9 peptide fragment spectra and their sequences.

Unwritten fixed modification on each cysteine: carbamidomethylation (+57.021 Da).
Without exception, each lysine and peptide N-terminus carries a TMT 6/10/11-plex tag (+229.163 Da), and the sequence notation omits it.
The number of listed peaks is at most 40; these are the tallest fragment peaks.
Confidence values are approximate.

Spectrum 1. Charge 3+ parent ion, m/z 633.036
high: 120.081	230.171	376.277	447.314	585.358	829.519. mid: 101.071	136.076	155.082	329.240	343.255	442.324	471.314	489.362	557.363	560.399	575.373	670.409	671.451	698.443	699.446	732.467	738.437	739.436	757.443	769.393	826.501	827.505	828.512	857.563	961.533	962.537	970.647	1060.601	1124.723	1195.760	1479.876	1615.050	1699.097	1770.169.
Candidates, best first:
- VIGNGSFGVVYQAK, probability 99%
Bond coverage: 10 of 13
Protein's organism: Homo sapiens
Order taken from the database: G3-G5, F7-G8
Fragment assignments:
376.28,y1
447.31,y2
575.37,y3
738.44,y4
329.24,b1
442.32,b2
670.41,b5
757.44,b6
961.53,b8
1060.60,b9
557.36,y3-18
739.44,b6-18
101.07,immonium Q
120.08,immonium F
136.08,immonium Y
230.17,tag ion

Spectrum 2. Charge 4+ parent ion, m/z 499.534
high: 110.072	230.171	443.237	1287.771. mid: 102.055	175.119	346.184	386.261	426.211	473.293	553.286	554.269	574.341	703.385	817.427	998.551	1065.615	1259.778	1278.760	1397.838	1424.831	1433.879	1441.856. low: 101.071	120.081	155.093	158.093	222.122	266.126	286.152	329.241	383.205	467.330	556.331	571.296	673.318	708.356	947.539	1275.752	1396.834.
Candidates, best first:
- VGSTENIKHQPGGGR, probability 99%
Bond coverage: 12 of 14
Protein's organism: Homo sapiens
Order taken from the database: none
Fragment assignments:
175.12,y1
346.18,y4
443.24,y5
222.12,y5^2+
571.30,y6
286.15,y6^2+
708.36,y7
1065.62,y8
329.24,b1
386.26,b2
473.29,b3
574.34,b4
703.39,b5
817.43,b6
1287.77,b8
1424.83,b9
158.09,y1-17
426.21,y5-17
554.27,y6-17
556.33,b4-18
1259.78,a8
1396.83,a9
266.13,internal HQ
101.07,immonium Q
102.06,immonium E
110.07,immonium H
230.17,tag ion
1397.84,a9 isotope

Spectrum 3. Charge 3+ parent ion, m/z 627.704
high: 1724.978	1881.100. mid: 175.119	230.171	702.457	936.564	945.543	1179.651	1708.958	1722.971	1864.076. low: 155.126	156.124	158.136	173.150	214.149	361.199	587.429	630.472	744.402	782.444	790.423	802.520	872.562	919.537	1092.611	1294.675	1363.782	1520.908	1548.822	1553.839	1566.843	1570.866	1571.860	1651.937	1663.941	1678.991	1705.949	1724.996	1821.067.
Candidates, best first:
- KDGADFAKWR, probability 99%
Bond coverage: 6 of 9
Order taken from the database: G3-D5, A7-K8
Fragment assignments:
175.12,y1
361.20,y2
936.56,y5
1179.65,y8
1294.68,y9
587.43,b1
702.46,b2
945.54,b5
1092.61,b6
1520.91,b8
919.54,y5-17
1881.10,parent
230.17,tag ion

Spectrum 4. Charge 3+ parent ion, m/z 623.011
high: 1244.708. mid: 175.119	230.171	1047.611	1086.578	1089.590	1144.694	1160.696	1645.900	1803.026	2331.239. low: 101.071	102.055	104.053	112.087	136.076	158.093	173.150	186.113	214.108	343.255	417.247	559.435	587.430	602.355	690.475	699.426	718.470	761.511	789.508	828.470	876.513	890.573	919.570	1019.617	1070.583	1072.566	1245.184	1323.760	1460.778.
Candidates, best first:
- LMQLM[Oxidation]ESEQKR, probability 90%
Bond coverage: 4 of 10
Protein's organism: Homo sapiens
Order taken from the database: M2-Q3, L4-E6, S7-K10
Fragment assignments:
175.12,y1
876.51,y5
343.26,b1
602.36,b3
158.09,y1-17
1460.78,y10-64
101.07,immonium Q
102.06,immonium E
104.05,immonium M
112.09,immonium R-17
230.17,tag ion

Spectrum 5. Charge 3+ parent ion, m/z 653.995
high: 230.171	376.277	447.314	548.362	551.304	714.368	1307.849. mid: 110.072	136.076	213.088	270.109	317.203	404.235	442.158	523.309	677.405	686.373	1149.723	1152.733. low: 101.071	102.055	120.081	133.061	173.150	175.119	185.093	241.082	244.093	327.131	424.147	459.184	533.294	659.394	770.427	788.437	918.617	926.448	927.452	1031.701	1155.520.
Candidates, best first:
- SSFYPDGGDQETAK, probability 99%
Bond coverage: 10 of 13
Protein's organism: Homo sapiens
Order taken from the database: P5-D6, G7-D9
Fragment assignments:
376.28,y1
447.31,y2
548.36,y3
677.41,y4
317.20,b1
404.24,b2
551.30,b3
714.37,b4
926.45,b6
1155.52,b9
659.39,y4-18
788.44,y5-17
533.29,b3-18
523.31,a3
686.37,a4
185.09,internal PD-28
213.09,internal PD
244.09,internal DQ
270.11,internal PDG
327.13,internal PDGG
442.16,internal PDGGD
101.07,immonium Q
102.06,immonium E
120.08,immonium F
136.08,immonium Y
230.17,tag ion

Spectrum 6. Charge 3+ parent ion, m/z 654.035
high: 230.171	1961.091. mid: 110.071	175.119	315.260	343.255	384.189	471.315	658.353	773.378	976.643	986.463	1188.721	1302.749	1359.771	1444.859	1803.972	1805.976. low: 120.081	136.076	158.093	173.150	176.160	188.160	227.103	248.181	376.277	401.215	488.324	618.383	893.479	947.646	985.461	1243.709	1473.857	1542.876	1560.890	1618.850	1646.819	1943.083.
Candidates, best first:
- IQFKPDDGISPER, probability 99%
Bond coverage: 9 of 12
Protein's organism: Homo sapiens
Order taken from the database: P5-D6, I9-S10, P11-E12
Fragment assignments:
175.12,y1
401.22,y3
658.35,y6
773.38,y7
985.46,y9
343.26,b1
471.32,b2
618.38,b3
488.32,b4^2+
1302.75,b7
1359.77,b8
158.09,y1-17
384.19,y3-17
315.26,a1
120.08,immonium F
230.17,tag ion

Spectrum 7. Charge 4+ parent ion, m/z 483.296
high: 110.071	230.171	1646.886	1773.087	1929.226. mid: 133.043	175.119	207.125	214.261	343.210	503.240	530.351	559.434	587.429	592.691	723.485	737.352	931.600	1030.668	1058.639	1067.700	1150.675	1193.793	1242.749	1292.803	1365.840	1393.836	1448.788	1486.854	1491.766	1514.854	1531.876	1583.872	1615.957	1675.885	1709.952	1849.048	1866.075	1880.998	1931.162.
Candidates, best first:
- KTATAVAHCKR, probability 90%
Bond coverage: 4 of 10
Protein's organism: Homo sapiens
Order taken from the database: T2-A5, A7-K10
Fragment assignments:
175.12,y1
587.43,b1
931.60,b5
1030.67,b6
559.43,a1
110.07,immonium H
133.04,immonium C(cam)
230.17,tag ion

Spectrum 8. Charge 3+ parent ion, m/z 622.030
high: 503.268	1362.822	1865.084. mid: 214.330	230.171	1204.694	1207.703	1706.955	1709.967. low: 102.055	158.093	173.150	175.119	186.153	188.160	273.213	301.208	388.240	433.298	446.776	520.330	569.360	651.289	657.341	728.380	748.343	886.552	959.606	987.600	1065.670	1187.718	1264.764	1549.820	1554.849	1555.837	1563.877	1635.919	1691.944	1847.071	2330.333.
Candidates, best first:
- ASDPGAASTKSGK, probability 99%
Bond coverage: 9 of 12
Protein's organism: Homo sapiens
Order taken from the database: S8-K10, G12-K13
Fragment assignments:
433.30,y2
520.33,y3
1065.67,y6
1264.76,y9
1563.88,y12
301.21,b1
388.24,b2
503.27,b3
657.34,b5
728.38,b6
273.21,a1
230.17,tag ion

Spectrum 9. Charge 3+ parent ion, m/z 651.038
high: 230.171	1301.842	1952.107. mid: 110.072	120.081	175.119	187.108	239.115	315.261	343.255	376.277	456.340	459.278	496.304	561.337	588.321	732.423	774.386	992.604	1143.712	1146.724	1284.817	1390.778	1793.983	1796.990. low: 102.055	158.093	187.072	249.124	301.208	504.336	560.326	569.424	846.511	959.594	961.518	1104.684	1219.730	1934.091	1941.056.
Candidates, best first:
- FKAADLNGDLTATR, probability 90%
Bond coverage: 4 of 13
Protein's organism: Homo sapiens
Order taken from the database: F1-D5, N7-D9, L10-T13
Fragment assignments:
175.12,y1
561.34,y5
496.30,b5^2+
1104.68,b6
1390.78,b9
158.09,y1-17
120.08,immonium F
230.17,tag ion

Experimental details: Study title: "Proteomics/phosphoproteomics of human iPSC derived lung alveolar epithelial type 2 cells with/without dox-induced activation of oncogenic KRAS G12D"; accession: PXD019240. Sample organism: Homo sapiens. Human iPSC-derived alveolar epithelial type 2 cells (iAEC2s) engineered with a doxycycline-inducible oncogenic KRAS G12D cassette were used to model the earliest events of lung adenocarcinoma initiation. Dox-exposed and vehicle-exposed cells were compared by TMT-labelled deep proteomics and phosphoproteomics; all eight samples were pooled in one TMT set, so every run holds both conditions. The digestion used trypsin. These spectra were measured on Q Exactive HF-X. Fragments with a clear isotope pattern were recalculated as singly charged ions.